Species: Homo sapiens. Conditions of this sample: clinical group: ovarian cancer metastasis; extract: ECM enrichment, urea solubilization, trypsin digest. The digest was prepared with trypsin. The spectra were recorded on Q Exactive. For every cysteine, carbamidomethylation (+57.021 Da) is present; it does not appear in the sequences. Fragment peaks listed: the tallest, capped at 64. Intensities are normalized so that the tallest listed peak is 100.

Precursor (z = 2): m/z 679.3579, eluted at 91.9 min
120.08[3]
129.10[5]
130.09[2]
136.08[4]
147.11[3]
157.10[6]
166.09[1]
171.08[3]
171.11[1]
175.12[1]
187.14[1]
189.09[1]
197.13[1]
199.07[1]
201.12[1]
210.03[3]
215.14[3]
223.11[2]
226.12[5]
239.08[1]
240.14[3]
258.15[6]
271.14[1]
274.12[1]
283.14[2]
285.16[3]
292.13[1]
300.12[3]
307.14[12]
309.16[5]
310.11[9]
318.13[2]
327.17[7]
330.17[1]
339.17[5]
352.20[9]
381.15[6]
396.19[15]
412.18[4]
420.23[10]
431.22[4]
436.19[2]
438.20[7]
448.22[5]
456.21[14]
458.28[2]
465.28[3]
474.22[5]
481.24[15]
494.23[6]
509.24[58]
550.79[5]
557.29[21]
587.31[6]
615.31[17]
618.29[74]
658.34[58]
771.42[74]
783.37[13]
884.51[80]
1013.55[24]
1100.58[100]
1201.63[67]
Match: [Carbamyl]-LTSELITHICK, 85%
Error: -4.3 ppm | Explained intensity: 66% | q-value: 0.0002 | Protein match: Interferon-induced GTP-binding protein Mx1 (MX1, P20591) | Location: 327-337 | Species: Homo sapiens | Neutral mass: 1356.701 Da
Fragment assignments: y1 = 147.11; y2 = 307.14; y3 = 420.23; y4 = 557.29; y5 = 658.34; y6 = 771.42; y7 = 884.51; y8 = 1013.55; y9 = 1100.58; y9 2+ = 550.79; y10 = 1201.63; b1 = 157.10; b2 = 258.15; b4 = 474.22; b5 = 587.31; y1-NH3 = 130.09; b2-H2O = 240.14; b3-H2O = 327.17; b4-H2O = 456.21; a1 = 129.10; TS-H2O internal = 171.08; IT-CO internal = 187.14; TS internal = 189.09; IT-H2O internal = 197.13; IT internal = 215.14; TSE-H2O internal = 300.12; TSE internal = 318.13; SEL internal = 330.17; ITH internal = 352.20; TSEL internal = 431.22; LITH internal = 465.28